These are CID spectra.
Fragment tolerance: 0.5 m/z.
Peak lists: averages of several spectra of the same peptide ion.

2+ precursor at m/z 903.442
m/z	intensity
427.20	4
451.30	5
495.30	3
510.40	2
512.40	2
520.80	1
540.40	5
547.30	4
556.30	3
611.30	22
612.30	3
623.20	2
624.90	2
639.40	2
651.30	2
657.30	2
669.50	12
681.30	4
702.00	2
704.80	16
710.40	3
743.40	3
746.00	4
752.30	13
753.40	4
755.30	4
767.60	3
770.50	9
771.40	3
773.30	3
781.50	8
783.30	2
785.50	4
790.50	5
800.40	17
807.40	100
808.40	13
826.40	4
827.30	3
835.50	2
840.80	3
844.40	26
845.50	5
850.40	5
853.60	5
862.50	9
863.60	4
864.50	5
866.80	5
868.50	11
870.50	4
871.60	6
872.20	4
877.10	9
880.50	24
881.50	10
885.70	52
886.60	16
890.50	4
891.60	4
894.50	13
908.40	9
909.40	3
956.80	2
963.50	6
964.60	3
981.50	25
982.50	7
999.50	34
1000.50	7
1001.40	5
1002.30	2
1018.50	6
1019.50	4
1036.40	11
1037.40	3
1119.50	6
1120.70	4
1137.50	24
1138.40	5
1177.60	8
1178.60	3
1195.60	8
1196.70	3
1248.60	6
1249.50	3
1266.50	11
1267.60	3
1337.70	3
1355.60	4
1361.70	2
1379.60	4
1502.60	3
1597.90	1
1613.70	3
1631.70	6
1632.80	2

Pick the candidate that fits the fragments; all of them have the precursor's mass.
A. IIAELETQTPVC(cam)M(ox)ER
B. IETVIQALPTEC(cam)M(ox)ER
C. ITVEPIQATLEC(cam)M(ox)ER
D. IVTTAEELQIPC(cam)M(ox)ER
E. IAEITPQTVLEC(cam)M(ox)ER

Answer: A (IIAELETQTPVC(cam)M(ox)ER).

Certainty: firm
Assignments:
ion	m/z
b4	427.20
y3	451.30
a5	512.40
b5	540.40
y4	611.30
y4 iso1	612.30
b6-H2O	651.30
b6	669.50
y5	710.40
b7-H2O	752.30
b7-H2O iso1	753.40
b7	770.50
b7 iso1	771.40
y13-H2O 2+	781.50
y6	807.40
y6 iso1	808.40
b8-H2O	880.50
y7-H2O	890.50
parent-H2O 2+	894.50
y7	908.40
y7 iso1	909.40
b9-H2O	981.50
b9	999.50
b9 iso1	1000.50
y8-H2O	1018.50
y8	1036.40
y8 iso1	1037.40
y9-H2O	1119.50
y9-H2O iso1	1120.70
y9	1137.50
y9 iso1	1138.40
b11-H2O	1177.60
b11	1195.60
b11 iso1	1196.70
y10-H2O	1248.60
y10	1266.50
y10 iso1	1267.60
b12-H2O	1337.70
b12	1355.60
y11-H2O	1361.70
y11	1379.60
b13	1502.60
b14-H2O	1613.70
b14	1631.70
b14 iso1	1632.80